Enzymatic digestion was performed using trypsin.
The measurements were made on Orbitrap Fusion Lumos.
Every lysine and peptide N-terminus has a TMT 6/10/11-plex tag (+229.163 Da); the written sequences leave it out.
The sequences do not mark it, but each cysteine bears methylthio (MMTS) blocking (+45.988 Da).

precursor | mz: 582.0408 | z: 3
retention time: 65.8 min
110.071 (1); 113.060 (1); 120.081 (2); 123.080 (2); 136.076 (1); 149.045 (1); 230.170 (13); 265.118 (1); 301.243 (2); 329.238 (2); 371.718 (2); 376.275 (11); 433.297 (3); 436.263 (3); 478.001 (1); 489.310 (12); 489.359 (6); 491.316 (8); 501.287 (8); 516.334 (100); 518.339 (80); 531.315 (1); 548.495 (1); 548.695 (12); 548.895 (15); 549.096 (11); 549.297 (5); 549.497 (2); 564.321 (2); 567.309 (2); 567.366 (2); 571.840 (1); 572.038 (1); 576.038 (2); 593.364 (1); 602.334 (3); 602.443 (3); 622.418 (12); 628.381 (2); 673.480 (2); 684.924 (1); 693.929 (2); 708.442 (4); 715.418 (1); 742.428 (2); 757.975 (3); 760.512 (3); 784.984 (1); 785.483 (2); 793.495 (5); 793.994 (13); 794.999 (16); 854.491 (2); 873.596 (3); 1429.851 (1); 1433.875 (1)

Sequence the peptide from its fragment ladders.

Given a precursor m/z of 582.0408 and a charge of 3+, the neutral mass equals 1743.101 Da.

Take water plus a proton (19.018) as the start and read the y series from the C-terminus:
y1 376.275: +357.257 = K(+229.16)
y2 489.359: +113.084 = L/I
y3 602.443: +113.084 = L/I
y4 673.480: +71.037 = A
y5 760.512: +87.032 = S
y6 873.596: +113.084 = L/I
The last y ion falls 870.51 short of MH+, which corresponds to a stretch of undetermined residues

Series: b; read from: N-terminus; start: a proton (1.007):
b1 329.238: +328.231 = V with the terminal +229.16
b3 501.287: +172.049 = a gap consistent with D + G
b4 602.334: +101.047 = T
b5 715.418: +113.084 = L/I

From b 715.418, y 873.596 and the neutral mass: 156.10 = R

These singly charged ions give only part of the sequence: V[gap 172.049]TLRLSALLK. Leu and Ile weigh the same, so both are written L.

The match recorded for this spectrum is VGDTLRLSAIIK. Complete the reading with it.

172.049 Da is GD, whose residues add up to 172.048.
Peptide mass: 1743.102 Da (calculated).

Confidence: 0.99
Fragment ions:
y1	376.275
y2	489.359
y3	602.443
y4	673.480
y5	760.512
y6	873.596
y9++	622.418
y11++	708.442
b1	329.238
b3	501.287
b4	602.334
b5	715.418
b6++	436.263
b9++	571.840
b10++	628.381
b11++	684.924
b6-NH3	854.491
a1	301.243
parent-H2O+++	576.038
whole tag	230.170